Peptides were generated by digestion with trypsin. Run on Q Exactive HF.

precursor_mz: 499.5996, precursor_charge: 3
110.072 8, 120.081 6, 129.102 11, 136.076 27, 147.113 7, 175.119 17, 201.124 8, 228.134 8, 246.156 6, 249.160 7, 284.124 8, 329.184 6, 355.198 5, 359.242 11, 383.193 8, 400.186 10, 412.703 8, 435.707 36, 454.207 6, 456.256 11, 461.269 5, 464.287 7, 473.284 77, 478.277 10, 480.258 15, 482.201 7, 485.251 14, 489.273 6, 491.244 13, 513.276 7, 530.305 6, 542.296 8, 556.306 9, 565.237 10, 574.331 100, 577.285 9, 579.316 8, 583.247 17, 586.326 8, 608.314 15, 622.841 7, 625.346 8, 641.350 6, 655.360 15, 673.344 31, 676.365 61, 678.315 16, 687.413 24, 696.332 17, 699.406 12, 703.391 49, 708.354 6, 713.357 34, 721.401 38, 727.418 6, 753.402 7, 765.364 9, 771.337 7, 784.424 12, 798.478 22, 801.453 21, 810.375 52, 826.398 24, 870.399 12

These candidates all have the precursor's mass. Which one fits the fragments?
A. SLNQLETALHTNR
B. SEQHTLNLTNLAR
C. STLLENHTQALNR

Answer: B

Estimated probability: 99%
What each peak is: immonium H at 110.072, y(1) at 175.119, y(2) at 246.156, internal TLN at 329.184, y(3) at 359.242, a(4) at 454.207, y(4)-NH3 at 456.256, y(4) at 473.284, internal QHTL at 480.258, b(4) at 482.201, b(5)-H2O at 565.237, y(5) at 574.331, b(5) at 583.247, b(6)-H2O at 678.315, y(6) at 687.413, b(6) at 696.332, y(7) at 801.453, b(7) at 810.375